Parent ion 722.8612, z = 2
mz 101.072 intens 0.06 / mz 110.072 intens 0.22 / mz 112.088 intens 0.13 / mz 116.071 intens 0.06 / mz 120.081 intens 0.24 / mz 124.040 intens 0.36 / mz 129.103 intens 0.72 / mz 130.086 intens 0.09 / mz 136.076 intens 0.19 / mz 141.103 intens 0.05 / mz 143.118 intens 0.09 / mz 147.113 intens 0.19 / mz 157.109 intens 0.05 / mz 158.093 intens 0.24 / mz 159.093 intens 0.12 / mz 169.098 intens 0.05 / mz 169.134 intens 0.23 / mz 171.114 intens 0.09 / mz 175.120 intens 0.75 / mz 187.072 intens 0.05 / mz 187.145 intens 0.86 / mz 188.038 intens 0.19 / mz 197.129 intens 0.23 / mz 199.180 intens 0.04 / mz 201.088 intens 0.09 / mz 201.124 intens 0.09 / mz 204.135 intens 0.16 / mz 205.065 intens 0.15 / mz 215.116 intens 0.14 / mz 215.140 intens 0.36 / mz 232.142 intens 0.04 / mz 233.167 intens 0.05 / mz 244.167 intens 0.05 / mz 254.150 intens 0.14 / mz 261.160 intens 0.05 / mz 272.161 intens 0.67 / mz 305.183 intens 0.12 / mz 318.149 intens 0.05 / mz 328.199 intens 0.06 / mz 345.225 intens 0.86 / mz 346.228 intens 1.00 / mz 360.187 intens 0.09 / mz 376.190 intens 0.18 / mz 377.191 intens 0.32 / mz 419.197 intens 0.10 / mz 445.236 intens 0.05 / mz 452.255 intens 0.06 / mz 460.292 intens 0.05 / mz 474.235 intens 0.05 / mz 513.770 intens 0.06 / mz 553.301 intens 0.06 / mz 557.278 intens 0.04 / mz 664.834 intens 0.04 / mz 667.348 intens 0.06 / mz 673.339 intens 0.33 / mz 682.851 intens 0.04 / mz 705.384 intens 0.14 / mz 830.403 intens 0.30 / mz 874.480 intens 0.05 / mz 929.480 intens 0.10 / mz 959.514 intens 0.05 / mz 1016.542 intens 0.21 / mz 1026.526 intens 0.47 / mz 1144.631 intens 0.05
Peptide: TLGM(+15.99)PVYNTFTGK [0.99]
Calculated mass: 1443.7068 Da
Precursor error: +0.7 ppm
Share of listed intensity explained: 43%
Backbone bonds with an ion: 11 of 12
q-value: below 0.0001
Measured neutral mass: 1443.708 Da
Order not fixed by the main ion series: T1-L2
Matched peaks: 147.113 = y1; 204.135 = y2; 305.183 = y3; 452.255 = y4; 553.301 = y5; 667.348 = y6; 830.403 = y7; 929.480 = y8; 1026.526 = y9; 513.770 = y9++; 215.140 = b2; 272.161 = b3; 419.197 = b4; 129.103 = y1-H2O; 130.086 = y1-NH3; 197.129 = b2-H2O; 254.150 = b3-H2O; 187.145 = a2; 244.167 = a3; 318.149 = int LGM(+15.99); 474.235 = int PVYN; 120.081 = F immonium; 136.076 = Y immonium

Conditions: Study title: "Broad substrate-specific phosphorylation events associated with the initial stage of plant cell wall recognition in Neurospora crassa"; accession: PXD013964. Species of origin: Neurospora crassa. Sample conditions: strain: FGSC 2489; genotype: wild type; medium: Vogel's salts, pre-grown on 2% sucrose; treatment: D-xylose; dose: 2 mM; time: 2 minute. The peptides result from digestion with trypsin. Instrument used: Q Exactive.